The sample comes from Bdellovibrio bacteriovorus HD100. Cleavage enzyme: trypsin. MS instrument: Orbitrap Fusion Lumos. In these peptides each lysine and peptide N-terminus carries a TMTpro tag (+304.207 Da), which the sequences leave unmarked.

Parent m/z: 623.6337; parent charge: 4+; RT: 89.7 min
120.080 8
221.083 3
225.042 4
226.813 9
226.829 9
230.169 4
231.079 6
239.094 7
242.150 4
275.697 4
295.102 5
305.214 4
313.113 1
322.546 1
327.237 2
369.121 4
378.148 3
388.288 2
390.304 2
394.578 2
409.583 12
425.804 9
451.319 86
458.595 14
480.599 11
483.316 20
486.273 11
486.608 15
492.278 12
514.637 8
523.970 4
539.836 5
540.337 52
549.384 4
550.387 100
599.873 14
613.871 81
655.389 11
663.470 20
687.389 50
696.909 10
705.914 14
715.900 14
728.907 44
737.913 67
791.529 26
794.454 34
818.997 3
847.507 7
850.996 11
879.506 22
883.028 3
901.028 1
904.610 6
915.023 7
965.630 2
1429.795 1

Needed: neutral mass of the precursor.
Multiplying (m/z − 1.00728) by 4 gives a neutral mass of 2490.506 Da.

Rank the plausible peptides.
LKDNFM[Oxidation]TLLGAIVK (99%)

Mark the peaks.
451.319 (y1 +K), 550.387 (y2 +V), 275.697 (y2^2+), 663.470 (y3 +I), 791.529 (y5 +GA), 904.610 (y6 +L), 425.804 (b2^2+ +LK), 965.630 (b3 +D), 483.316 (b3^2+), 540.337 (b4^2+ +N), 613.871 (b5^2+ +F), 687.389 (b6^2+ +M[Oxidation]), 737.913 (b7^2+ +T), 794.454 (b8^2+ +L), 850.996 (b9^2+ +L), 879.506 (b10^2+ +G), 915.023 (b11^2+ +A), 728.907 (b7-H2O^2+), 390.304 (a1), 242.150 (int. LGA), 120.080 (imm. F), 305.214 (tag ion)

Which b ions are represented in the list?
b2, b3, b4, b5, b6, b7, b8, b9, b10 and b11.